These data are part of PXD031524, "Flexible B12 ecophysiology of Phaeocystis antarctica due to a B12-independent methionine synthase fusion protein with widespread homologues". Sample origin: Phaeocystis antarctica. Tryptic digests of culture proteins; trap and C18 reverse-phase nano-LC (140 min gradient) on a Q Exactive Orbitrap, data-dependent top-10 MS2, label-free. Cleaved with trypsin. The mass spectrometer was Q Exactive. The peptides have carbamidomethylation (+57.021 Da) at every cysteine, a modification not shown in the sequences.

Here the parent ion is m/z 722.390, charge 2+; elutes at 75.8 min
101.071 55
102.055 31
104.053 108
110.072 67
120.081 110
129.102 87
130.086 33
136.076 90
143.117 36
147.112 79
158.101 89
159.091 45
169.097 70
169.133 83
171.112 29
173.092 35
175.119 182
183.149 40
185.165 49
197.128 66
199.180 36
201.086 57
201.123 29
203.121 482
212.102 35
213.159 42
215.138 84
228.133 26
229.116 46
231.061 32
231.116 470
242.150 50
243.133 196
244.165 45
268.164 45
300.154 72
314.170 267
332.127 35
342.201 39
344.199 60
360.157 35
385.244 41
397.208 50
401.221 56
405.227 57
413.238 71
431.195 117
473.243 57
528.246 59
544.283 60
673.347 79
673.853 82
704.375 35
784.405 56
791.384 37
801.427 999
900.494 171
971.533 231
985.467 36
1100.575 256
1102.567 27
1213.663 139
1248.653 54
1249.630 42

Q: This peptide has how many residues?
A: 13 residues.

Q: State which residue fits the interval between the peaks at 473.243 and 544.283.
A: Delta = 71.040; match: alanine (A) (residue mass 71.037).

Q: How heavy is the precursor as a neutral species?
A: The expression (m/z − 1.00728) × 2 evaluates to 1442.765 Da.

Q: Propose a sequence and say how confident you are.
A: MVIEAVPAVEMVR
P(correct): 99%
Also possible: none found

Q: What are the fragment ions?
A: immonium E = 102.055 | immonium M = 104.053 | internal AV-CO = 143.117 | internal PA = 169.097 | internal VP-CO = 169.133 | internal AV = 171.112 | internal EA-CO = 173.092 | y_1+ = 175.119 | internal VI-CO = 185.165 | internal VP = 197.128 | internal EA = 201.086 | internal VE-CO = 201.123 | a_2+ = 203.121 | internal VI = 213.159 | internal IE-CO = 215.138 | internal VE = 229.116 | b_2+ = 231.116 | internal IE = 243.133 | internal AVP = 268.164 | internal EAV = 300.154 | internal IEA = 314.170 | internal VIE = 342.201 | b_3+ = 344.199 | internal VEM = 360.157 | internal EAVP = 397.208 | y_7++ = 401.221 | y_3+ = 405.227 | internal VIEA = 413.238 | internal AVEM = 431.195 | b_4+ = 473.243 | internal PAVEM = 528.246 | b_5+ = 544.283 | y_6+ = 704.375 | y_7-NH3+ = 784.405 | y_7+ = 801.427 | y_8+ = 900.494 | y_9+ = 971.533 | y_10+ = 1100.575 | y_11+ = 1213.663

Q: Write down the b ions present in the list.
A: b2, b3, b4 and b5.